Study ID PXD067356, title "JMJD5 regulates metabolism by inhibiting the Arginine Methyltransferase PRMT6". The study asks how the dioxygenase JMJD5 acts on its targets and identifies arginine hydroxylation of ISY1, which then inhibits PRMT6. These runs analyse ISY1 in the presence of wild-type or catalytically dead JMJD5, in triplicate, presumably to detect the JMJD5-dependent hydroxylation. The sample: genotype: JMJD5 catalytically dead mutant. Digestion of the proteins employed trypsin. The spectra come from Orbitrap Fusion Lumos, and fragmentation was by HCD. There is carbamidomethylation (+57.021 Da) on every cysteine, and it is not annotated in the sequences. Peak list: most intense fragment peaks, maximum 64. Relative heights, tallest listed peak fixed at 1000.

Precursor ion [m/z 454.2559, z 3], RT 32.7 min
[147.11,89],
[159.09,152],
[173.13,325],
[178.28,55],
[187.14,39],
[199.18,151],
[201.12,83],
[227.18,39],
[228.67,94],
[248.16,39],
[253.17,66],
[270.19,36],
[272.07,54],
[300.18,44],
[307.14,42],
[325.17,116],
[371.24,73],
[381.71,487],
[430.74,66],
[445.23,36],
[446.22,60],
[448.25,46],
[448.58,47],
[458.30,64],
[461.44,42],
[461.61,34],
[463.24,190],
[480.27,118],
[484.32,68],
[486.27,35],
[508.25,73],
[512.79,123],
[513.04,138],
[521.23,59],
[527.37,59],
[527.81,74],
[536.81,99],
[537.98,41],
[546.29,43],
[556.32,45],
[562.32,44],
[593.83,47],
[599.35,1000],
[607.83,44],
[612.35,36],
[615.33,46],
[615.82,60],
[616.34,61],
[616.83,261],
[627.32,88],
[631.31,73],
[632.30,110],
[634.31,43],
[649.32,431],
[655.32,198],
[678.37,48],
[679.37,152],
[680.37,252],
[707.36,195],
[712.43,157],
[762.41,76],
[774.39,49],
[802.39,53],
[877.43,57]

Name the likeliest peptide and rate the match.
LRTLDLWRCK
Chance of being right: 0.99

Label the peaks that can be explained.
y1+ 147.11
y2+ 307.14
y3+ 463.24
y4+ 649.32
y4++ 325.17
y5+ 762.41
y5++ 381.71
y6+ 877.43
y8++ 546.29
b2+ 270.19
b3+ 371.24
b4+ 484.32
b5+ 599.35
b5++ 300.18
b6+ 712.43
b8++ 527.81
b9++ 607.83
y3-H2O+ 445.23
y3-NH3+ 446.22
y4-H2O+ 631.31
y4-NH3+ 632.30
y9-H2O++ 615.33
y9-NH3++ 615.82
b2-NH3+ 253.17
parent-H2O+++ 448.25
parent-NH3+++ 448.58
int RTLD 486.27
imm(W) 159.09

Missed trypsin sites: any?
The peptide has 2, after R2 and R8.

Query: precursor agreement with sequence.
Calculated m/z 454.2555 implies an error of +1.0 ppm.

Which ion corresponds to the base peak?
Ion: b5+. m/z: 599.35. Corresponds to the first 5 residues (LRTLD), charge 1+.